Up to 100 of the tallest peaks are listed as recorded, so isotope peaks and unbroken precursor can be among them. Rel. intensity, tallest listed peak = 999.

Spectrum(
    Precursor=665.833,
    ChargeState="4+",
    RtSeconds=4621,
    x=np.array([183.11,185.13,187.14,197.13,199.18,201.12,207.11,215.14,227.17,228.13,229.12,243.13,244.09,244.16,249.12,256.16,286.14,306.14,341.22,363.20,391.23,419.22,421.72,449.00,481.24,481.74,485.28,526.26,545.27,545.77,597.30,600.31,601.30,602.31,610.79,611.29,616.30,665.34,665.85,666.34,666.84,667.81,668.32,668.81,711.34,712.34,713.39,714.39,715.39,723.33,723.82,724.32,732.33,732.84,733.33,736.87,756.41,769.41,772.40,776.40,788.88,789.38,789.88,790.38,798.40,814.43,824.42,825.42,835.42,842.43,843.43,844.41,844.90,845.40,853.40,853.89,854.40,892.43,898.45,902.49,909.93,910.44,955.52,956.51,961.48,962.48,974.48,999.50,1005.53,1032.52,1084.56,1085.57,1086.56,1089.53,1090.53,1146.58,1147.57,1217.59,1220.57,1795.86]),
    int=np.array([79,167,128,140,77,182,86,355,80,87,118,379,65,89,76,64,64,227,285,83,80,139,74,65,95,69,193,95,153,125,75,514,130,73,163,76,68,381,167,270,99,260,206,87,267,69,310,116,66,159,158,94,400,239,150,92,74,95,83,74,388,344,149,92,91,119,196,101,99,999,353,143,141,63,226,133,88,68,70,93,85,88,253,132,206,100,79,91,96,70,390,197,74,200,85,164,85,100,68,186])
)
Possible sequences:
  RSQLDLELEIENMGAHLNAYTSR [almost certain, 99%]
Modified residues: none; Formula: C112H182N34O39S; Matched intensity: 66%; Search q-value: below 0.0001; Organism: Homo sapiens; Observed mass: 2659.303 Da; Order not fixed by the main ion series: S2-L4, T21-R23
Peak assignments:
363.20: y_3
526.26: y_4
597.30: y_5
711.34: y_6
824.42: y_7
961.48: y_8
481.24: y_8++
1032.52: y_9
1089.53: y_10
545.27: y_10++
1220.57: y_11
610.79: y_11++
667.81: y_12++
732.33: y_13++
788.88: y_14++
853.40: y_15++
909.93: y_16++
974.48: y_17++
835.42: y_22+++
485.28: b_4
600.31: b_5
713.39: b_6
842.43: b_7
421.72: b_7++
955.52: b_8
1084.56: b_9
723.33: y_13-H2O++
844.41: y_15-H2O++
844.90: y_15-NH3++
814.43: a_7
201.12: internal-LD-CO
215.14: internal-LE-CO
228.13: internal-LN
229.12: internal-LD
243.13: internal-LE
244.09: internal-EN
481.74: y_8++ isotope
545.77: y_10++ isotope
611.29: y_11++ isotope
668.32: y_12++ isotope
668.81: y_12++ 2nd isotope
712.34: y_6 isotope
732.84: y_13++ isotope
733.33: y_13++ 2nd isotope
789.38: y_14++ isotope
789.88: y_14++ 2nd isotope
790.38: y_14++ 3rd isotope
825.42: y_7 isotope
843.43: b_7 isotope
845.40: y_15-NH3++ isotope
962.48: y_8 isotope
1085.57: b_9 isotope
1086.56: b_9 2nd isotope
1090.53: y_10 isotope

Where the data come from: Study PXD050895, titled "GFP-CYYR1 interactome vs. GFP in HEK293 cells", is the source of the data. Species of origin: Homo sapiens. Experimental condition: strain: HEK293; material: cell lysate; extract: GFP-Trap affinity pull-down. Proteins were proteolysed with trypsin. MS/MS on Q Exactive HF-X, fragmentation by HCD.